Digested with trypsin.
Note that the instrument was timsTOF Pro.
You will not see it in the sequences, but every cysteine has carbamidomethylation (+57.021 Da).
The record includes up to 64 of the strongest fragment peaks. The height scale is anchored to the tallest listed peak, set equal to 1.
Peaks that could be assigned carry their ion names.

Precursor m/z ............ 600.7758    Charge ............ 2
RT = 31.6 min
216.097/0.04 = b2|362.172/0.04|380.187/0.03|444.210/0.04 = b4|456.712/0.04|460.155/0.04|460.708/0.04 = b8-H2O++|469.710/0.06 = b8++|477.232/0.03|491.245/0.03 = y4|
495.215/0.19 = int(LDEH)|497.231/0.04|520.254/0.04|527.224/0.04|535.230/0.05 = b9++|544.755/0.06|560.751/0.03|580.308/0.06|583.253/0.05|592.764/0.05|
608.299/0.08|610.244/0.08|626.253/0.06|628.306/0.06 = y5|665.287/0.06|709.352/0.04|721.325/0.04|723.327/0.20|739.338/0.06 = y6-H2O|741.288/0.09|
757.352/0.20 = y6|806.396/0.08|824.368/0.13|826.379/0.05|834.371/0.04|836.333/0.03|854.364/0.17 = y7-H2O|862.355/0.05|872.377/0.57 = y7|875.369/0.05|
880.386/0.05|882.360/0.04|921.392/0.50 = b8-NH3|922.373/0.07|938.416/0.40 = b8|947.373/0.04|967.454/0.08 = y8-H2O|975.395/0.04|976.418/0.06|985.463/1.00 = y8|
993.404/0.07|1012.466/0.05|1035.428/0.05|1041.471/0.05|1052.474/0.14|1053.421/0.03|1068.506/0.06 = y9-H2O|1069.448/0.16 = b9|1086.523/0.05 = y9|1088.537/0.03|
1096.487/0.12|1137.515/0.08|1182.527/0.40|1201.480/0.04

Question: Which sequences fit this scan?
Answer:
#1 NTLDEHLDML, secure, 99%